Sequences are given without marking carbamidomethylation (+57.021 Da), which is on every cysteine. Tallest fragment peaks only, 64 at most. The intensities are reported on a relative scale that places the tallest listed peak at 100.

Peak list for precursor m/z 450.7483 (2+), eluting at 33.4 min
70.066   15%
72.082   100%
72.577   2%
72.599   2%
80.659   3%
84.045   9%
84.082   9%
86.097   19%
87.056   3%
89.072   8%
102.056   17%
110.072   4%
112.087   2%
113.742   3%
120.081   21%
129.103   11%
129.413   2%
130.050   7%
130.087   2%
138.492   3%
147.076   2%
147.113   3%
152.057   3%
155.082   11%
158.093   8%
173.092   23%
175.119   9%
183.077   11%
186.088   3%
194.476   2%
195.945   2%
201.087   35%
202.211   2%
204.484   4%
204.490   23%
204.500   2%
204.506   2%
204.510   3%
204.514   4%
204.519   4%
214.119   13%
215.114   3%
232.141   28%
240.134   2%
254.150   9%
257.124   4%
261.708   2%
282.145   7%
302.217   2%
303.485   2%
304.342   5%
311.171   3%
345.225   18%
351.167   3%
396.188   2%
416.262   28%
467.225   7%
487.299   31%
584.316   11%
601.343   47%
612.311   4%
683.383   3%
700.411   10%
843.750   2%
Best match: EAVNAALGR
Confidence in the match: 0.99
Mods: none | Mass error: -0.5 ppm | Explained intensity: 70% | Bond coverage: 7 of 8 | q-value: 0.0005 | Peptide ends: one end was not made by the enzyme | Residues the ladder does not order: E1-A2
Peak labels:
70.066   15% ?
72.082   100% imm(V)
72.577   2% ?
72.599   2% ?
80.659   3% ?
84.045   9% imm(E-H2O)
84.082   9% ?
86.097   19% imm(L/I)
87.056   3% imm(N)
89.072   8% ?
102.056   17% a1
110.072   4% ?
112.087   2% imm(R-NH3)
113.742   3% ?
120.081   21% ?
129.103   11% ?
129.413   2% ?
130.050   7% ?
130.087   2% ?
138.492   3% ?
147.076   2% ?
147.113   3% ?
152.057   3% ?
155.082   11% ?
158.093   8% y1-NH3
173.092   23% a2
175.119   9% y1
183.077   11% b2-H2O
186.088   3% int NA
194.476   2% ?
195.945   2% ?
201.087   35% b2
202.211   2% ?
204.484   4% ?
204.490   23% ?
204.500   2% ?
204.506   2% ?
204.510   3% ?
204.514   4% ?
204.519   4% ?
214.119   13% int VN
215.114   3% y2-NH3
232.141   28% y2
240.134   2% ?
254.150   9% ?
257.124   4% int NAA
261.708   2% ?
282.145   7% b3-H2O
302.217   2% ?
303.485   2% ?
304.342   5% ?
311.171   3% ?
345.225   18% y3
351.167   3% ?
396.188   2% b4-H2O
416.262   28% y4
467.225   7% b5-H2O
487.299   31% y5
584.316   11% y6-NH3
601.343   47% y6
612.311   4% ?
683.383   3% y7-NH3
700.411   10% y7
843.750   2% ?

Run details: Protein cleavage by trypsin. MS instrument: Q Exactive.